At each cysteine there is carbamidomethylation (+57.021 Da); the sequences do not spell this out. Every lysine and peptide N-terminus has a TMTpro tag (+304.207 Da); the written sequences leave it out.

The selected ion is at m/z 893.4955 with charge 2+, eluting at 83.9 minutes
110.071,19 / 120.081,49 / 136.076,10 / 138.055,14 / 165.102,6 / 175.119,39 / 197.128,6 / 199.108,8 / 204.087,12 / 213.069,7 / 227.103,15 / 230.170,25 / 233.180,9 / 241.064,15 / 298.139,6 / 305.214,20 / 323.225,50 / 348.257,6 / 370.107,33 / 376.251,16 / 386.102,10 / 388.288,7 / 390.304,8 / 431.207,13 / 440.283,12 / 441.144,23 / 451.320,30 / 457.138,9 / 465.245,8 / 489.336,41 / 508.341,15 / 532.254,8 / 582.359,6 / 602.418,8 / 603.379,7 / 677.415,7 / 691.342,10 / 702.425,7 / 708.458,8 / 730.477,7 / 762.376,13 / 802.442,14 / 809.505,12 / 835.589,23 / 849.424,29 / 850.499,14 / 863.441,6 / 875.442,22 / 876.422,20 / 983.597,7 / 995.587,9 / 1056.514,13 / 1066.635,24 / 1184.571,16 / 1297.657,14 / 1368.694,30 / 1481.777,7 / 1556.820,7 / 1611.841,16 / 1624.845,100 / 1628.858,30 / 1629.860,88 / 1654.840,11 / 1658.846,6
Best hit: LALQSSSCLSLFR - 90%
Modifications: only the fixed ones | Molecular formula: C72[13C]7H133N19[15N]2O23S | Precursor error: -0.8 ppm | Matched intensity: 22% | Cleavages seen: 5 of 12 | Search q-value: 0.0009 | Neutral mass: 1784.976 Da | Order taken from the database: S5-F12
Peak assignments: y1+ = 175.119, y9+ = 1056.514, y10+ = 1184.571, y11+ = 1297.657, y12+ = 1368.694, b2+ = 489.336, b3+ = 602.418, b4+ = 730.477, a1+ = 390.304, imm F = 120.081, intact tag = 305.214

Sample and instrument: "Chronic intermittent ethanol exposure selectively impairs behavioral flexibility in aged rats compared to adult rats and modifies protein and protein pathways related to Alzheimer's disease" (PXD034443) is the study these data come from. The sample was sourced from Rattus norvegicus. Sample conditions: material: hippocampus; time: young adult (8 weeks old at start); tmt mix: ethanol gavage and water gavage rats; fraction: 20. Protein cleavage by trypsin. The spectra were recorded on Q Exactive HF.